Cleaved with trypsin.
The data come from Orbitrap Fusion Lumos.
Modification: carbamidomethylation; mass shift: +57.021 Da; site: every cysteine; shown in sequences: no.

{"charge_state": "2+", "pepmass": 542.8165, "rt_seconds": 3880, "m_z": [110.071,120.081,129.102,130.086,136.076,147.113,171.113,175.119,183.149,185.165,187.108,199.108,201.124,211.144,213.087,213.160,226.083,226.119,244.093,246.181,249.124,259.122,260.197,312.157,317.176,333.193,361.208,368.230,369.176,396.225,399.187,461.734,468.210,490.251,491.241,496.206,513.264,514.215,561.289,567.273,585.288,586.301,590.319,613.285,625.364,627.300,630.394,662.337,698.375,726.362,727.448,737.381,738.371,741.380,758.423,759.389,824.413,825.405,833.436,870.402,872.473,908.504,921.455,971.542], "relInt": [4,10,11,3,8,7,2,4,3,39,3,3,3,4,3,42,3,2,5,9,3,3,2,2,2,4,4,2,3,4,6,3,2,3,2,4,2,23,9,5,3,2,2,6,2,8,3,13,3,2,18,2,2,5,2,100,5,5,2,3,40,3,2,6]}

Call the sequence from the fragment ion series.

Precursor record: m/z 542.8165 | charge 2+ | neutral mass 1083.618 Da.

Beginning at water plus a proton (19.018), read the y ions from the C-terminus:
y1 147.113: +128.095 = K
y2 246.181: +99.068 = V
y3 361.208: +115.027 = D
y4 490.251: +129.043 = E
y5 561.289: +71.038 = A
y6 662.337: +101.048 = T
y7 759.389: +97.052 = P
y8 872.473: +113.084 = L/I
y9 971.542: +99.069 = V
What remains between the final y ion and the whole peptide (MH+)? 113.08 = L/I

The assignment is IVLPTAEDVK, and calculation gives its mass as 1083.618 Da. The steps do not tell L from I, so the letters chosen there are not shown by the ladders.

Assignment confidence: near certain, 99%
Assigned peaks: y1-18 129.102, y1-17 130.086, y1 147.113, internal-PT-28 171.113, internal-LP-28 183.149, a2 185.165, internal-PT 199.108, internal-LP 211.144, b2 213.160, y2 246.181, y3 361.208, internal-PTAE 399.187, y4 490.251, internal-PTAED 514.215, y5 561.289, internal-PTAEDV 613.285, y6 662.337, y7-18 741.380, y7 759.389, y8 872.473, y9 971.542